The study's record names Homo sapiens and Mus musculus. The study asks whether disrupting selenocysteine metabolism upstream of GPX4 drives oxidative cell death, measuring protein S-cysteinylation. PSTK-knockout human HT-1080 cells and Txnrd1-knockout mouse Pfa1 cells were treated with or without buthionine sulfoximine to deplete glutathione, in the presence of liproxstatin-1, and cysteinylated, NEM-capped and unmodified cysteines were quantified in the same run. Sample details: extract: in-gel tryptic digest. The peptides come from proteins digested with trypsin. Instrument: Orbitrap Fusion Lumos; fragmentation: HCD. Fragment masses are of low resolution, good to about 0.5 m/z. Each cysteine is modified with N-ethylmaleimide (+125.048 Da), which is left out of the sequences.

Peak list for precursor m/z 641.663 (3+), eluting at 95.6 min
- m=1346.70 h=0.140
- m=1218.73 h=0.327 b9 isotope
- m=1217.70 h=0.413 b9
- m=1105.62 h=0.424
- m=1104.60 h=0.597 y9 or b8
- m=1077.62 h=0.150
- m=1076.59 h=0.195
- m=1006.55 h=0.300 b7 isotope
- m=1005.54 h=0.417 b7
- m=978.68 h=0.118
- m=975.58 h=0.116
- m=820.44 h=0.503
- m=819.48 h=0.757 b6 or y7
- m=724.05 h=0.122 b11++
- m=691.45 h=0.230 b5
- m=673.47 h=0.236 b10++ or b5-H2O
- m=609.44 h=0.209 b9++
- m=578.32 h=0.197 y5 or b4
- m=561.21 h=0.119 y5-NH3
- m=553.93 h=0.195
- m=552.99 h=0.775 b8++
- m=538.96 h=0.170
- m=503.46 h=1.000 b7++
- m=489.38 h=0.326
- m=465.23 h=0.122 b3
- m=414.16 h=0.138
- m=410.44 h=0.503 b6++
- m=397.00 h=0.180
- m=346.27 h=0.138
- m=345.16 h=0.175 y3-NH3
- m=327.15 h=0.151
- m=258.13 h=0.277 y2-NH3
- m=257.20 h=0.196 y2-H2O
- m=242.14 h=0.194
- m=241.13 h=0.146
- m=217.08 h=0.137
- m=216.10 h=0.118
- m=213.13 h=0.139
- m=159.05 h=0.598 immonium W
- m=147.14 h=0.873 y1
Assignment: [Acetyl]-RHEILQWVLQTDSQQ (confidence 30%) or something else (confidence 70%)